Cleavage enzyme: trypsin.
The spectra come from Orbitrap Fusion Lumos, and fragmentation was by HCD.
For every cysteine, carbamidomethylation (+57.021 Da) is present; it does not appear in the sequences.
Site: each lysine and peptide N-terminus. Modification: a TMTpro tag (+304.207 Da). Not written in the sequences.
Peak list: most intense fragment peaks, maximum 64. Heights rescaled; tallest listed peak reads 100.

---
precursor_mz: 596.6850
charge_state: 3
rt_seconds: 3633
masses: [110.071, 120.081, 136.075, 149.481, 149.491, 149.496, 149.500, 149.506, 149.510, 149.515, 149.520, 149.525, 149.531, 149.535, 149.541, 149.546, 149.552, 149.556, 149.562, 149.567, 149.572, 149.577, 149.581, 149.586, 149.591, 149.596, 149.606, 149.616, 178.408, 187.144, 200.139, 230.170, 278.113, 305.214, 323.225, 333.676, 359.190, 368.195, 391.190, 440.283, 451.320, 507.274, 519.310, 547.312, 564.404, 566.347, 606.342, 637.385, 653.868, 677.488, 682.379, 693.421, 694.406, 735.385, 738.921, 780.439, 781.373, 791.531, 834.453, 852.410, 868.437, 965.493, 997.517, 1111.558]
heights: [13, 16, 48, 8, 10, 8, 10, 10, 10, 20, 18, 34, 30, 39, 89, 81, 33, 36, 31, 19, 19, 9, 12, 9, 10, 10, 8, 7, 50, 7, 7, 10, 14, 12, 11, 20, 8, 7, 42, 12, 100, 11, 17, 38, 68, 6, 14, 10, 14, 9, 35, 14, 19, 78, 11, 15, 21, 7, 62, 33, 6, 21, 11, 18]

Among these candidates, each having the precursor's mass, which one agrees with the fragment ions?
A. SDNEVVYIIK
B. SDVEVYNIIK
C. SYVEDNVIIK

Chosen: B (SDVEVYNIIK).

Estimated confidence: 0.99
Peak annotations:
y1: 451.320
y2: 564.404
y3: 677.488
y4: 791.531
b2: 507.274
b3: 606.342
b4: 735.385
b5: 834.453
b6: 997.517
b7: 1111.558
imm(Y): 136.075
whole tag: 305.214